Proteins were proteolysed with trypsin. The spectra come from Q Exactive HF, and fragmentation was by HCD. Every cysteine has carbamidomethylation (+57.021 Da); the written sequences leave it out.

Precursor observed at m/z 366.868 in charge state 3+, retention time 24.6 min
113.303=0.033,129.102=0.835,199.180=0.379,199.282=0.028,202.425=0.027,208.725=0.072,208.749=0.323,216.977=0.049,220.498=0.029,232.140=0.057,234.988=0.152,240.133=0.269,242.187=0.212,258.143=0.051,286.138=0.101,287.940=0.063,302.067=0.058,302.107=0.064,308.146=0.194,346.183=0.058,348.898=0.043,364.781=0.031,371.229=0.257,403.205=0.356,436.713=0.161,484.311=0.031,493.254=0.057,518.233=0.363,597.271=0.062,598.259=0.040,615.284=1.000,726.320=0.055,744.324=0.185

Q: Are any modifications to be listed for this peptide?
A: Yes, it bears deamidation on N6.

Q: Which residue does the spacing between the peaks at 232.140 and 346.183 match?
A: The separation is 114.043, consistent with asparagine (N) at residue mass 114.043.

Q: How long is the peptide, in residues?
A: The peptide is 10 residues long.

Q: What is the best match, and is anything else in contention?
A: IIKEPN(+0.98)GNGR
Confidence in the match: secure, 99%

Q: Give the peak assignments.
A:
a_2 199.180
y_2 232.140
int. KE-H2O 240.133
int. IK 242.187
int. KE 258.143
y_6++ 308.146
y_3 346.183
int. IKE 371.229
y_4 403.205
y_8++ 436.713
b_4 484.311
y_9++ 493.254
y_5 518.233
y_6-NH3 598.259
y_6 615.284
y_7-H2O 726.320
y_7 744.324

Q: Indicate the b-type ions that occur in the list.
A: b4.

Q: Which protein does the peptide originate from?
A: Arginine repressor (argR, A0A3S6QSQ9, Liquorilactobacillus hordei), residues 50 to 59.

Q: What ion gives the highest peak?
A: The peak at m/z 615.284 is y_6: the last 6 residues (PNGNGR), charge 1+.